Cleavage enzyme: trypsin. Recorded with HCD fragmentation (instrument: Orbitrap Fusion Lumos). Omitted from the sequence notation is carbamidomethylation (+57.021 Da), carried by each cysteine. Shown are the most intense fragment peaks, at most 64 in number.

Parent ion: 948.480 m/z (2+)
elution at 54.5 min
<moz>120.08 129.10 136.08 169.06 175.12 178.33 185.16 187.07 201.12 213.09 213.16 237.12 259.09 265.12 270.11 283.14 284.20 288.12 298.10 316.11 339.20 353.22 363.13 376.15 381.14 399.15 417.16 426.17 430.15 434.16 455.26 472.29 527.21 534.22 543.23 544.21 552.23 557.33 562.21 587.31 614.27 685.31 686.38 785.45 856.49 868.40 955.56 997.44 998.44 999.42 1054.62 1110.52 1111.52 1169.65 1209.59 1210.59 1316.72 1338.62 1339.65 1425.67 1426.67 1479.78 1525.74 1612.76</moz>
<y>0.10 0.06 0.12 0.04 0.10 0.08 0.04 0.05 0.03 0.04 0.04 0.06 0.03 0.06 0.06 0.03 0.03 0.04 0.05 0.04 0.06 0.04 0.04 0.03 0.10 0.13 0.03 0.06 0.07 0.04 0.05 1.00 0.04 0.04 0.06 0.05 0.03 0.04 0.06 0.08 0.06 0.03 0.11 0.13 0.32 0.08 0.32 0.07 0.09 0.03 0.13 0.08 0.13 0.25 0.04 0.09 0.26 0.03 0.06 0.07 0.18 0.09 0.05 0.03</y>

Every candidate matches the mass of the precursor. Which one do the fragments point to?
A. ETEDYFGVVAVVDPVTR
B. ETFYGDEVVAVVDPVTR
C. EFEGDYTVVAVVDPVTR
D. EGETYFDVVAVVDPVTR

Candidate D: EGETYFDVVAVVDPVTR.

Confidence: probable, 90%
What each peak is: 175.12: y1 +R; 472.29: y4 +PVT; 587.31: y5 +D; 686.38: y6 +V; 785.45: y7 +V; 856.49: y8 +A; 955.56: y9 +V; 1054.62: y10 +V; 1169.65: y11 +D; 1316.72: y12 +F; 1479.78: y13 +Y; 187.07: b2 +EG; 316.11: b3 +E; 417.16: b4 +T; 455.26: y4-NH3; 169.06: b2-H2O; 298.10: b3-H2O; 399.15: b4-H2O; 562.21: b5-H2O; 288.12: a3; 201.12: internal VT; 213.09: internal DP; 237.12: internal TY-CO; 265.12: internal TY; 426.17: internal YFD; 527.21: internal TYFD; 120.08: immonium F; 136.08: immonium Y
Further peaks fit a co-eluting peptide: IGLSVSEVIEGYEIACR, 2+, precursor 947.98. Ions: 284.20: b3; 557.33: b6; 868.40: y7; 997.44: y8; 1110.52: y9; 1209.59: y10; 1425.67: y12